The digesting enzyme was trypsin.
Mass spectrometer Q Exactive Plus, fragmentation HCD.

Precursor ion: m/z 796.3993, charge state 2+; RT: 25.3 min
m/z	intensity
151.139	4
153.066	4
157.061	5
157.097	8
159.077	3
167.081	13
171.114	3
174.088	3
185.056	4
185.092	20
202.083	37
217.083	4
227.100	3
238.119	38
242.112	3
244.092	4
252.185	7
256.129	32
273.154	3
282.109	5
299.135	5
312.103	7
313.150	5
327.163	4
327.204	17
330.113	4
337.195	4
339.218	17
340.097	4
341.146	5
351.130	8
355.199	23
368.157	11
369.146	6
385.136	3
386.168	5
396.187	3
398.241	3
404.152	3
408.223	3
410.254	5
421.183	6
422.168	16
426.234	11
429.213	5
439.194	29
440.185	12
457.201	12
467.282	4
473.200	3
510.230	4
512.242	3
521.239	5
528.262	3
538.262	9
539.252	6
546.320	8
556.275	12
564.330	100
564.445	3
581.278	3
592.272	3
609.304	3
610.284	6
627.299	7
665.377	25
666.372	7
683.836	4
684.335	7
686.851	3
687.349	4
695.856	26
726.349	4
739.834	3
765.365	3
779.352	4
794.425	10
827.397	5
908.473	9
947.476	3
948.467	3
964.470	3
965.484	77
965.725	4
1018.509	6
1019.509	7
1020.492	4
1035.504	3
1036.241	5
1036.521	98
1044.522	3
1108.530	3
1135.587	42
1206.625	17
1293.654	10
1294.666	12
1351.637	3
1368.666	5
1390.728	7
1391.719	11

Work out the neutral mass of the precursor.
It is 1590.784 Da, since (m/z − 1.00728) × 2 gives that value.

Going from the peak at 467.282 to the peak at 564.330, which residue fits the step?
The gap is 97.048, which matches proline (P), residue mass 97.053.

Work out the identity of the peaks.
151.139: y1
157.097: internal-PS-CO
159.077: internal-SA
167.081: internal-PS-H2O
171.114: internal-AV
174.088: a2
185.056: b2-NH3
185.092: internal-PS
202.083: b2
238.119: internal-PSA-H2O
244.092: internal-NE
252.185: y2
256.129: internal-PSA
282.109: b3-NH3
299.135: b3
313.150: internal-PGAS
339.218: y3
355.199: internal-PSAV
368.157: b4-H2O
369.146: b4-NH3
386.168: b4
410.254: y4
426.234: internal-PSAVA
439.194: b5-H2O
440.185: b5-NH3
457.201: b5
467.282: y5
538.262: b6-H2O
539.252: b6-NH3
546.320: y6-H2O
556.275: b6
564.330: y6
609.304: b7-H2O
610.284: b7-NH3
665.377: y7
684.335: b8
686.851: y15-H2O 2+
687.349: y15-NH3 2+
695.856: y15 2+
794.425: y8
908.473: y9
947.476: y10-H2O
948.467: y10-NH3
965.484: y10
1018.509: y11-H2O
1019.509: y11-NH3
1036.521: y11
1135.587: y12
1206.625: y13
1293.654: y14
1294.666: y14 13C
1390.728: y15
1391.719: y15 13C

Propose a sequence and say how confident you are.
SNPSAVAGNETPGASTK(+4)
Posterior probability: 99%